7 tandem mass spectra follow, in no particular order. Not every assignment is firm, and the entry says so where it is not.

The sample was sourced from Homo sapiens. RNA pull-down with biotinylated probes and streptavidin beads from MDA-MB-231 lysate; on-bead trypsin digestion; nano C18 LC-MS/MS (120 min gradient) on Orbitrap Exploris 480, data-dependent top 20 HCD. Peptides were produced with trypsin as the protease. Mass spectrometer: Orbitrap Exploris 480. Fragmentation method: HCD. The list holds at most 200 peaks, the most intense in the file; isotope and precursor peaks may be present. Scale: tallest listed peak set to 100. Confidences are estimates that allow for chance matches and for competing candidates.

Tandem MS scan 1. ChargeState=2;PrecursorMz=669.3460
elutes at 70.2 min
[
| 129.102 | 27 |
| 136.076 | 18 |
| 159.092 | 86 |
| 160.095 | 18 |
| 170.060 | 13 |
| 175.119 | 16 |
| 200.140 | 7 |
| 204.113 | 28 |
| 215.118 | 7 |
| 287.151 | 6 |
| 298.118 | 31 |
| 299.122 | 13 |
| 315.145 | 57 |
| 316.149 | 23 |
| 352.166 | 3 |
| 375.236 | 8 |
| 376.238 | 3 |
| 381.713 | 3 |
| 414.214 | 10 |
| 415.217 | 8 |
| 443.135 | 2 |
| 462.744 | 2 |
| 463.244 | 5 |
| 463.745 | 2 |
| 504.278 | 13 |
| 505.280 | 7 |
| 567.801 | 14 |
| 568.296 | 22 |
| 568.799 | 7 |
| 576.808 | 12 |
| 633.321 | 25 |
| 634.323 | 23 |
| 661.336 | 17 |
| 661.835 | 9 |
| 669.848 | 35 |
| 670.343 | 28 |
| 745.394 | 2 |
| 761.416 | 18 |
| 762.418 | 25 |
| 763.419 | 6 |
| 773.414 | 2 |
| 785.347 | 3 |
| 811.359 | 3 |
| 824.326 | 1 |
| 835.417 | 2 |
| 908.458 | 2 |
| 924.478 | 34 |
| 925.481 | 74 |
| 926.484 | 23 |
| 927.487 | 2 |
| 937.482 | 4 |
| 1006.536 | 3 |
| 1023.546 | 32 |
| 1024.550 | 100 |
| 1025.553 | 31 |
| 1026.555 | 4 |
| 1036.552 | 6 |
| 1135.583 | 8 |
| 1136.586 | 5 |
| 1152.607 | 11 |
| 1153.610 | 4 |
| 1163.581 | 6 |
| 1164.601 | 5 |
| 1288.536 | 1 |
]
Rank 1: unidentified
Neutral mass: 1336.677 Da

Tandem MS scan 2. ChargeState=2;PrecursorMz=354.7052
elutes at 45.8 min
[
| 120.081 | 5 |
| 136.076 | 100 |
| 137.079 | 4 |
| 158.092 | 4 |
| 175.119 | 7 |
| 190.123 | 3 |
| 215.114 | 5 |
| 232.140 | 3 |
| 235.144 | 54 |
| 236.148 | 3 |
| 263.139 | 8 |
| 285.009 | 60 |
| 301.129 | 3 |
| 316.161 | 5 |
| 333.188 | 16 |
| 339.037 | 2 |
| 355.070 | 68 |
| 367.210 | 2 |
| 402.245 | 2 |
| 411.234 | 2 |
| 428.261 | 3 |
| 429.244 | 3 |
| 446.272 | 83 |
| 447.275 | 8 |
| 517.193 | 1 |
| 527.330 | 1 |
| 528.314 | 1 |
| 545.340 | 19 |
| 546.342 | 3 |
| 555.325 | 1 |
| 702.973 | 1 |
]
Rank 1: unknown
Neutral mass: 707.396 Da

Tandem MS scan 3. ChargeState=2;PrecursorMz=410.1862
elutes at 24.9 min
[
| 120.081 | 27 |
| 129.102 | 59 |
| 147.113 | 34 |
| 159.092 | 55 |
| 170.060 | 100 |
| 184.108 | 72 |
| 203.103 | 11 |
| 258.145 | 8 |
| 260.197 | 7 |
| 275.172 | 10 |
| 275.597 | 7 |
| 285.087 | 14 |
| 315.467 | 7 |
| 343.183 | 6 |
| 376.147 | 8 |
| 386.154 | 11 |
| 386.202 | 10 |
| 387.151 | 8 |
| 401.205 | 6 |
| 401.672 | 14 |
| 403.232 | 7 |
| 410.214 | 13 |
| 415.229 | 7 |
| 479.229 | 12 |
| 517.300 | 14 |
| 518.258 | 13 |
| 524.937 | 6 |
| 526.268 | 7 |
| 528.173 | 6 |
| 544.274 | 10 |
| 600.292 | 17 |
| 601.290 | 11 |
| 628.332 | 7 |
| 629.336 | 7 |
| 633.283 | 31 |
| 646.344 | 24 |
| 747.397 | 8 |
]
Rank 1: unidentified
Neutral mass: 818.358 Da

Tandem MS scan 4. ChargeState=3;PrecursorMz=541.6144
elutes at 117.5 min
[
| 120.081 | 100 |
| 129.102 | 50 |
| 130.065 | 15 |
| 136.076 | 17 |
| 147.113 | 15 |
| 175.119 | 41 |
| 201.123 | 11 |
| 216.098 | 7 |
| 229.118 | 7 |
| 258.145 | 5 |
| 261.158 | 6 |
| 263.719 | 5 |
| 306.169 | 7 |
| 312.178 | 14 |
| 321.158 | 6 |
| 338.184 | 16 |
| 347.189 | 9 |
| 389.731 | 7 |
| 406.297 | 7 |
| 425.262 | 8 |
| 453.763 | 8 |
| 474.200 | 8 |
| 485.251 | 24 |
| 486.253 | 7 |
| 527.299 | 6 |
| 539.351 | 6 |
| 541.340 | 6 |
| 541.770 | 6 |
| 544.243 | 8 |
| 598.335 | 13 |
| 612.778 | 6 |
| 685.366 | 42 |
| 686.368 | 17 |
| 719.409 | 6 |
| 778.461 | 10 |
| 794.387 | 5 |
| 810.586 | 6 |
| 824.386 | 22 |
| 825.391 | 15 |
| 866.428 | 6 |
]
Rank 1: no confident match
Neutral mass: 1621.821 Da

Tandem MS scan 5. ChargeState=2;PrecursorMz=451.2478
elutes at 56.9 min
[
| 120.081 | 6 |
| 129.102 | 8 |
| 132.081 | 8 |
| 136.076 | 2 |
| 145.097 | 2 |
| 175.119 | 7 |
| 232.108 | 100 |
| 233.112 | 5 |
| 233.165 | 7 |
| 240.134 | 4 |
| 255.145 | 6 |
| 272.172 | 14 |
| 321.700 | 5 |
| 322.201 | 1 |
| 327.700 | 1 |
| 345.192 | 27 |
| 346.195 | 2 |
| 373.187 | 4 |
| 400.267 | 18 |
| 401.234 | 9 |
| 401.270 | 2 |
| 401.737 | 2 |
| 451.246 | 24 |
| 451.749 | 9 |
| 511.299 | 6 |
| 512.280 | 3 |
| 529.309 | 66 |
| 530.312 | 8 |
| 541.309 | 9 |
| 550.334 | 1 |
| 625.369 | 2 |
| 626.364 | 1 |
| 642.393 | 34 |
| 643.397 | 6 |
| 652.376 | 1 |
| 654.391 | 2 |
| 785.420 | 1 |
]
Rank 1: EELEPKR as its M+1 isotope
Estimated probability: 0.75
Neutral mass: 900.481 Da (M+1 peak)
Peaks accounted for: 175.12 = y1+, 321.70 = y5++, 322.20 = y5++ iso1, 400.27 = y3+, 401.27 = y3+ iso1, 511.30 = y4-H2O+, 512.28 = y4-NH3+, 529.31 = y4+, 530.31 = y4+ iso1, 625.37 = y5-NH3+, 642.39 = y5+, 643.40 = y5+ iso1

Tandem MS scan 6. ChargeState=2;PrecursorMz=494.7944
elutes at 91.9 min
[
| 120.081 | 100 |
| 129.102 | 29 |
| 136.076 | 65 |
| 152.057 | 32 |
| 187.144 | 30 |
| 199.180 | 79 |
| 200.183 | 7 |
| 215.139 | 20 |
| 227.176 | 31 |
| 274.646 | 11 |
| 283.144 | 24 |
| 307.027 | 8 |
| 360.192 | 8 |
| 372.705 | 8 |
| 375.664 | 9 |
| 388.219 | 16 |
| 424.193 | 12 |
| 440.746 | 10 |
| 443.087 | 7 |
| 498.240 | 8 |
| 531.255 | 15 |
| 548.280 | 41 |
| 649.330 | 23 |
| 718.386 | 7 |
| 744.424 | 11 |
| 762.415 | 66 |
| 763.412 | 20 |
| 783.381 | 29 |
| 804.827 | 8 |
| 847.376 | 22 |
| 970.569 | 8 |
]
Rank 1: LILTPFER
Estimated probability: 0.70
Neutral mass: 987.574 Da
Peaks accounted for: 120.08 = F immonium, 187.14 = internal LT-CO, 199.18 = a2+, 200.18 = a2+ iso1, 215.14 = internal LT, 227.18 = b2+, 274.65 = y4++, 372.71 = y6-H2O++, 531.26 = y4-NH3+, 548.28 = y4+, 649.33 = y5+, 762.42 = y6+, 763.41 = y6+ iso1

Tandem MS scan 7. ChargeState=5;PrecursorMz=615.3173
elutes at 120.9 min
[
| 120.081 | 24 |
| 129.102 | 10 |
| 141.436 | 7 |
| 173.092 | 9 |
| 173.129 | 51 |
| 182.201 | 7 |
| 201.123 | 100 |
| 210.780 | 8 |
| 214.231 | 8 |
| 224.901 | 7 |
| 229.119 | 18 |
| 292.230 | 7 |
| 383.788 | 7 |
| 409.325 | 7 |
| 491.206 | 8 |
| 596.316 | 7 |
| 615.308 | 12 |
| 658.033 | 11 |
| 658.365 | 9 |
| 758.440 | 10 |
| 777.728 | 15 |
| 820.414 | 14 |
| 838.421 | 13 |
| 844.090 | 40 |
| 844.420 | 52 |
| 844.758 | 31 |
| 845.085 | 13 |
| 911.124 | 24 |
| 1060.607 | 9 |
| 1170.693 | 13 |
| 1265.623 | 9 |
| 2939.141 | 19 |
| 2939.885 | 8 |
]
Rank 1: unidentified
Neutral mass: 3071.550 Da